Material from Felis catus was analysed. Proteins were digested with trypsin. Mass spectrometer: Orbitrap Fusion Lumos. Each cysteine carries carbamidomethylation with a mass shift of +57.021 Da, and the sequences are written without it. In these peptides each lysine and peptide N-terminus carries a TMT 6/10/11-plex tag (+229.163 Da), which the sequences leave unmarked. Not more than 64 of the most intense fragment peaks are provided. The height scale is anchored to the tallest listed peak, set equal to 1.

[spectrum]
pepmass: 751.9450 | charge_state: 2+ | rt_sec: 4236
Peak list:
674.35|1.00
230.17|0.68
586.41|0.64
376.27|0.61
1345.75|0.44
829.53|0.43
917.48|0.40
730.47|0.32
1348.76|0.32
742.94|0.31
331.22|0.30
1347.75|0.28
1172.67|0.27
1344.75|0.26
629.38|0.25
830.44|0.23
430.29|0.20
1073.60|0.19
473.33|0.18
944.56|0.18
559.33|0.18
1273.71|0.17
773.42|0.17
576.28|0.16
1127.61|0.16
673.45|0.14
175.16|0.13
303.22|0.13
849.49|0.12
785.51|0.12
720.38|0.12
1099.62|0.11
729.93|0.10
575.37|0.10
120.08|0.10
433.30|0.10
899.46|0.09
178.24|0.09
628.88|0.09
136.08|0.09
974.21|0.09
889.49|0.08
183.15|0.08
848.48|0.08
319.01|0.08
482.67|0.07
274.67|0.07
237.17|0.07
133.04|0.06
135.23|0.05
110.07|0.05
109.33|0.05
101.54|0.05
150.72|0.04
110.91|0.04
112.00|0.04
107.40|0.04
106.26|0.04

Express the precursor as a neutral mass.
1501.875 Da, the result of (m/z minus 1.00728) times 2.

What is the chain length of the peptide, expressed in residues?
A total of 10 residues.

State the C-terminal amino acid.
Lysine [K].

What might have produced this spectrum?
TVEDVGSPLK
Chance of being right: 99%

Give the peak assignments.
y1	376.27
y3	586.41
y4	673.45
y5	730.47
y6	829.53
y7	944.56
y8	1073.60
y9	1172.67
b1	331.22
b2	430.29
b3	559.33
b4	674.35
b5	773.42
b6	830.44
b7	917.48
b9	1127.61
b7-H2O	899.46
a1	303.22
a9	1099.62
precursor-H2O^2+	742.94
tag ion	230.17

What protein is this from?
Integrin subunit alpha 3 (ITGA3, A0ABI7Z194), residues 822 to 831.

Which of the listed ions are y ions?
y1, y3, y4, y5, y6, y7, y8 and y9.